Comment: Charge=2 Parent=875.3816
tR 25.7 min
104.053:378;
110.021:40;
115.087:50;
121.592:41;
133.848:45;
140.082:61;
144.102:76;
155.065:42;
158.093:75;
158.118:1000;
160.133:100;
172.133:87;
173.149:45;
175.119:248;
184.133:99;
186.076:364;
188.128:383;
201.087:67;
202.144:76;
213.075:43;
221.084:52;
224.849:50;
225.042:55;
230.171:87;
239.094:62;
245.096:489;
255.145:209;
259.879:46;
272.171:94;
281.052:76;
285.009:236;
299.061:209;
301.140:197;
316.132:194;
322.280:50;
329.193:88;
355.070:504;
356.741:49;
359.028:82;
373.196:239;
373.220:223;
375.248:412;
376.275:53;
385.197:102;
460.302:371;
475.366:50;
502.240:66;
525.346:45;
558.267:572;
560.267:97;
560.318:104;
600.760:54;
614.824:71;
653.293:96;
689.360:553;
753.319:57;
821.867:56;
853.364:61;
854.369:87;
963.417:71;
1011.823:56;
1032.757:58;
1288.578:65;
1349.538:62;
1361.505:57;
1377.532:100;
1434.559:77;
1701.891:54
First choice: (ac)-AMAEGERTEC(cam)AETPR - 0.99
PTMs: acetylation on the N-terminus and carbamidomethylation on C10; Molecular formula: C68H112N22O28S2; Calculated mass: 1748.7458 Da; Precursor error: +1.6 ppm; Intensity explained: 23%; Cleavages seen: 8 of 14; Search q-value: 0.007; Taxon: Mus musculus; Stretches of unproven order: A1-M2, G5-E6, T8-E12
Peak labels: 104.053 = imm. M, 158.093 = y1-NH3, 175.119 = y1, 245.096 = b2, 255.145 = y2-NH3, 272.171 = y2, 316.132 = b3, 373.220 = y3, 560.267 = y9++, 653.293 = y11++, 963.417 = y8, 1349.538 = a12, 1377.532 = b12

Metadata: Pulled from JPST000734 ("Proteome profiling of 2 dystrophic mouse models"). Sampled organism(s): Mus musculus. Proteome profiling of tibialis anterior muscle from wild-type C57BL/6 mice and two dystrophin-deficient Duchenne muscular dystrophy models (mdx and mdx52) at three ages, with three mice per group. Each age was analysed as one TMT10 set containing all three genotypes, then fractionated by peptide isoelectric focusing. Experimental condition: strain: C57BL/6 background; material: tibialis anterior muscle; health: mixed: healthy and Duchenne muscular dystrophy models; time: 16 weeks of age; multiplexed genotypes: wild type, mdx, mdx52 (3 mice each); fraction: IEF fraction 17. Proteins were digested with trypsin. The instrument was Q Exactive, and the fragmentation method was HCD.